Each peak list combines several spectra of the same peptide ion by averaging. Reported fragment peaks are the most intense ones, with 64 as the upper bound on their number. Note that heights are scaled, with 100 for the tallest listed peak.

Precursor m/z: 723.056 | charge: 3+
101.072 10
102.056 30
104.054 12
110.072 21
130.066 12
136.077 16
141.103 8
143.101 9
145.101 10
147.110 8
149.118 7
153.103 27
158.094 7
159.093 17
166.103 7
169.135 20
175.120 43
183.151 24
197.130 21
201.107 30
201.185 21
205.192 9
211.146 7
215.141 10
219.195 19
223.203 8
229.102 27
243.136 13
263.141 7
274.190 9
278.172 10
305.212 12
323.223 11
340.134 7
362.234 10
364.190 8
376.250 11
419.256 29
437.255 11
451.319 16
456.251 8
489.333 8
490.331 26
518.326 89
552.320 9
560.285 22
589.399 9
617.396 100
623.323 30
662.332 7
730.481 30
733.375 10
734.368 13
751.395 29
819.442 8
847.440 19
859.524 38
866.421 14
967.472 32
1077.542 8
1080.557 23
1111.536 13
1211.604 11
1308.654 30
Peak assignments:
- 101.072: imm Q
- 102.056: imm E
- 104.054: imm M
- 136.077: imm Y
- 158.094: y(1)-17
- 159.093: imm W
- 175.120: y(1)
- 197.130: internal-LT-18
- 201.107: internal-PM-28
- 215.141: internal-LT
- 229.102: internal-PM
- 243.136: internal-IE
- 263.141: internal-YV
- 274.190: y(2)
- 305.212: whole tag
- 362.234: b(1)
- 419.256: b(2)
- 437.255: y(3)
- 490.331: a(3)
- 518.326: b(3)
- 589.399: a(4)
- 617.396: b(4)
- 730.481: b(5)
- 734.368: y(5)-17
- 751.395: y(5)
- 859.524: b(6)
- 866.421: y(6)
- 967.472: y(7)
- 1080.557: y(8)
- 1211.604: y(9)
- 1308.654: y(10)
ID: [iTRAQ8plex]-GGVVIEPMLTDQWYVR, probability 0.99
Modified residues: an iTRAQ 8-plex tag on the N-terminus; Elemental formula: C92[13C]7H155N24[15N]O27S; Calculated mass: 2166.1450 Da; Share of listed intensity explained: 64%; Bonds covered: 14 of 15; Protein: Valine--tRNA ligase (valS, P07118); Residues: 370-385; Species: Escherichia coli

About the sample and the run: Sampled organism(s): Escherichia coli. Dissociation method: HCD.